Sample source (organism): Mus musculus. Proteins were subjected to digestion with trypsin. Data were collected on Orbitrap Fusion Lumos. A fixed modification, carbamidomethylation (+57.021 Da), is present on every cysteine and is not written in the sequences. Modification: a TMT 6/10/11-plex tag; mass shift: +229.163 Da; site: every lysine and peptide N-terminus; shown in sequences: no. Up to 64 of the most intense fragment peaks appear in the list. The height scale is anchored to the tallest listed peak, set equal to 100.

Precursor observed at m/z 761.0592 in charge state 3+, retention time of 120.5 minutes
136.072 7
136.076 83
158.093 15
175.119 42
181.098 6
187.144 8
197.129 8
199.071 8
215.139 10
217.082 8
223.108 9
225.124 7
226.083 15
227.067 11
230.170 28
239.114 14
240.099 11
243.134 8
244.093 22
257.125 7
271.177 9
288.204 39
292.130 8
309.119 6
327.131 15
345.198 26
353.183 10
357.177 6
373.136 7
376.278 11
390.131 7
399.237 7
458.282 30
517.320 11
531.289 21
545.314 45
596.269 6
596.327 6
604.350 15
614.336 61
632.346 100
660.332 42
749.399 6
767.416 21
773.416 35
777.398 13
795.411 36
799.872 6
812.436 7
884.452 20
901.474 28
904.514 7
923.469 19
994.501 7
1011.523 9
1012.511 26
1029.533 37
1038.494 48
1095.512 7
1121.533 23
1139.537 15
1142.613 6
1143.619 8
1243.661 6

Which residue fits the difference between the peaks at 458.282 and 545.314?
The peaks are 87.032 apart, matching serine (S) with residue mass 87.032.

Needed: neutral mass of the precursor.
The expression (m/z − 1.00728) × 3 evaluates to 2280.156 Da.

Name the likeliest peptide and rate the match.
1. DLSSYQDTIQQLENELR (0.99)

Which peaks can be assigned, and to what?
  136.076 immonium Y
  158.093 y1-NH3
  175.119 y1
  187.144 internal-TI-CO
  197.129 internal-TI-H2O
  199.071 internal-DT-H2O
  215.139 internal-TI
  217.082 internal-DT
  225.124 internal-LE-H2O
  230.170 intact tag
  243.134 internal-LE
  244.093 internal-QD
  257.125 internal-QQ
  271.177 y2-NH3
  288.204 y2
  292.130 internal-YQ
  345.198 b1
  357.177 internal-LEN
  373.136 internal-ENE
  399.237 y3-H2O
  458.282 b2
  517.320 a3
  531.289 y4
  545.314 b3
  604.350 a4
  614.336 b4-H2O
  632.346 b4
  660.332 y5
  767.416 a5
  773.416 y6
  777.398 b5-H2O
  795.411 b5
  884.452 y7-NH3
  901.474 y7
  923.469 b6
  1011.523 y8-H2O
  1012.511 y8-NH3
  1029.533 y8
  1038.494 b7
  1121.533 b8-H2O
  1139.537 b8
  1142.613 y9
  1143.619 y9 iso1
  1243.661 y10

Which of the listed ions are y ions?
y1, y2, y4, y5, y6, y7, y8, y9 and y10.

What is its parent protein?
Neurofilament medium polypeptide (Nefm, P08553), residues 353 to 369.